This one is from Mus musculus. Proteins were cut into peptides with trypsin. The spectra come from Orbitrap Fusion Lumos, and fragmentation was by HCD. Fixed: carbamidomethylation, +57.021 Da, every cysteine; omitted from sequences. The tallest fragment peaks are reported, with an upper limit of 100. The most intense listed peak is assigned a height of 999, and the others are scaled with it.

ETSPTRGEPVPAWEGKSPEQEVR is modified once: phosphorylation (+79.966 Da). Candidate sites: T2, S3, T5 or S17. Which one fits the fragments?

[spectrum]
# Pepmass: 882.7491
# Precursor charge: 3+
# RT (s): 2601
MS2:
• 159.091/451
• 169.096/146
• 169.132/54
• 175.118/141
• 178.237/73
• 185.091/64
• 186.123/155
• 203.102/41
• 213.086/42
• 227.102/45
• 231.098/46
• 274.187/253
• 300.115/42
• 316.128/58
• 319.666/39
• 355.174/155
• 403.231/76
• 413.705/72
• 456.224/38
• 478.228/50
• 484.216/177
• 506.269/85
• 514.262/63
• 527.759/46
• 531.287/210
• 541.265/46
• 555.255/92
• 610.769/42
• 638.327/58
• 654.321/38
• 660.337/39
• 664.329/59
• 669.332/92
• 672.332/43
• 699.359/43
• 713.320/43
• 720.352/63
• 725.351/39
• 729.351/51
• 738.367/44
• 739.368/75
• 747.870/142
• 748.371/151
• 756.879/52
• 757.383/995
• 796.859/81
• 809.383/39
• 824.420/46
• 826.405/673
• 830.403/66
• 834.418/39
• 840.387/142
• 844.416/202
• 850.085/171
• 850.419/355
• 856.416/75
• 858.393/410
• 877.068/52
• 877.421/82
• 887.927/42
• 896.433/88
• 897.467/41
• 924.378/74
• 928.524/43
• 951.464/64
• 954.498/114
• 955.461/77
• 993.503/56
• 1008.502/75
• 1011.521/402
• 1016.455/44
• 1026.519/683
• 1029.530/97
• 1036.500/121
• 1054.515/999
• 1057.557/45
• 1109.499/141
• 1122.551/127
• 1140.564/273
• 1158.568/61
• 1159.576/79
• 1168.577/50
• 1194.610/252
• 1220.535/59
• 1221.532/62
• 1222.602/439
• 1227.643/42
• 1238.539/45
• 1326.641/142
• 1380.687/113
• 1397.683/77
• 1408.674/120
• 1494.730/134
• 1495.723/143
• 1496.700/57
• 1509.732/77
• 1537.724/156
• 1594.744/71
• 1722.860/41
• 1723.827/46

The site turns out to be S17: ETSPTRGEPVPAWEGKS(+79.97)PEQEVR. Looking at b8 at 858.393, b10 at 1054.515 and b12 at 1222.602, the match is with S17, not with T5. Supporting ion data: b8 at 858.393, b10 at 1054.515 and b12 at 1222.602. Fit: S17, not S3. The signal assigned to b8 at 858.393, b10 at 1054.515 and b12 at 1222.602 is compatible with S17 and not with T2.

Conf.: 0.99
Ion assignments: 175.118 (y1 +R), 274.187 (y2 +V), 403.231 (y3 +E), 531.287 (y4 +Q), 660.337 (y5 +E), 757.383 (y6 +P), 924.378 (y7 +S(+79.97)), 1109.499 (y9 +GK), 555.255 (y9++), 1238.539 (y10 +E), 796.859 (y13++ +PAW), 231.098 (b2 +ET), 672.332 (b6), 729.351 (b7 +G), 858.393 (b8 +E), 955.461 (b9 +P), 478.228 (b9++), 1054.515 (b10 +V), 527.759 (b10++), 1222.602 (b12 +PA), 1408.674 (b13 +W), 1537.724 (b14 +E), 1594.744 (b15 +G), 1722.860 (b16 +K), 514.262 (y4-NH3), 739.368 (y6-H2O), 826.405 (y7-H3PO4), 413.705 (y7-H3PO4++), 954.498 (y8-H3PO4), 1011.521 (y9-H3PO4), 506.269 (y9-H3PO4++), 1140.564 (y10-H3PO4), 1220.535 (y10-H2O), 610.769 (y10-H2O++), 1326.641 (y11-H3PO4), 1397.683 (y12-H3PO4), 1494.730 (y13-H3PO4), 747.870 (y13-H3PO4++), 1159.576 (y21-H3PO4++), 213.086 (b2-H2O), 300.115 (b3-H2O), 654.321 (b6-H2O), 840.387 (b8-H2O), 1036.500 (b10-H2O), 896.433 (b17-H3PO4++), 203.102 (a2), 830.403 (a8), 1026.519 (a10), 1194.610 (a12), 1380.687 (a13), 1509.732 (a14), 850.085 (precursor-H3PO4+++), 877.068 (precursor-NH3+++), 169.096 (PA internal), 185.091 (SP internal), 186.123 (GK internal), 227.102 (EP internal), 316.128 (WE internal), 355.174 (PAW internal), 484.216 (PAWE internal), 638.327 (PTRGEP internal), 669.332 (PAWEGK internal), 159.091 (imm. W), 748.371 (y13-H3PO4++ isotope), 850.419 (precursor-H3PO4+++ isotope), 1221.532 (y10-H2O isotope), 1495.723 (y13-H3PO4 isotope)